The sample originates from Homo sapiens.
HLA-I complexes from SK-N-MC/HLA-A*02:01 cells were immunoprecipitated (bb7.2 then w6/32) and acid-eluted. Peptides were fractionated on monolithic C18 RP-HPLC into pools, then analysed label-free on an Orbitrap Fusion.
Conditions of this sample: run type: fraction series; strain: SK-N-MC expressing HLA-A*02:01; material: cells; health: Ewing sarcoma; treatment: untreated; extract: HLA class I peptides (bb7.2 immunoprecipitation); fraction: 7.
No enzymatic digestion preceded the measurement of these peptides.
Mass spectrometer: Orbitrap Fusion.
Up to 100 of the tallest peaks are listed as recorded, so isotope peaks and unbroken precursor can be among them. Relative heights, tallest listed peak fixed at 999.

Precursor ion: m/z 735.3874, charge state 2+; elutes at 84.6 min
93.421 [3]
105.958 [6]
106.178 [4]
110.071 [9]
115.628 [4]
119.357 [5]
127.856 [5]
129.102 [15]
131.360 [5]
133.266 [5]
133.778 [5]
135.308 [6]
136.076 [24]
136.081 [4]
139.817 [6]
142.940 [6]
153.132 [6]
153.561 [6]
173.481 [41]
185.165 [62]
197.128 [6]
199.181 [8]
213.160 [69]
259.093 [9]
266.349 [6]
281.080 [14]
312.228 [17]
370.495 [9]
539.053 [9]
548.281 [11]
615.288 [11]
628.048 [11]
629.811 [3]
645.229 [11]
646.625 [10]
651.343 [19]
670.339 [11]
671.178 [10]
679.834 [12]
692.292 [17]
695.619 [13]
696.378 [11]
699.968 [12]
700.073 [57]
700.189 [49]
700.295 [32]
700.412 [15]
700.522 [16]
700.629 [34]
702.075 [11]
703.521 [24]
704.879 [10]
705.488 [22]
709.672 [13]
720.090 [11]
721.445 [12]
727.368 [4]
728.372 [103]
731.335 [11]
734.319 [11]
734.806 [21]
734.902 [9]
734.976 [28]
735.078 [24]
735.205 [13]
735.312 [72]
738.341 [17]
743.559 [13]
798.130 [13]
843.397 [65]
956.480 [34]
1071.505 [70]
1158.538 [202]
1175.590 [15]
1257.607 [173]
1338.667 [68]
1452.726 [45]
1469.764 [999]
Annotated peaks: y(5) 728.372, y(6) 843.397, y(7) 956.480, y(8) 1071.505, y(9) 1158.538, y(10) 1257.607, b(2) 213.160, b(3) 312.228, b(10) 1175.590, b(11) 1338.667, y(4)-NH3 548.281, a(2) 185.165, parent 1469.764, immonium Y 136.076
Putative peptide: VLVSDIDYRNYL
Confidence: 0.99
Alternative assignments: -
Modifications: none
Elemental formula: C67H104N16O21
Calculated mass: 1468.7562 Da
Precursor mass error: +2.8 ppm
Intensity explained: 67%
Cleavages seen: 8 of 11
Measured neutral mass: 1468.760 Da
Order taken from the database: V1-L2, Y8-N10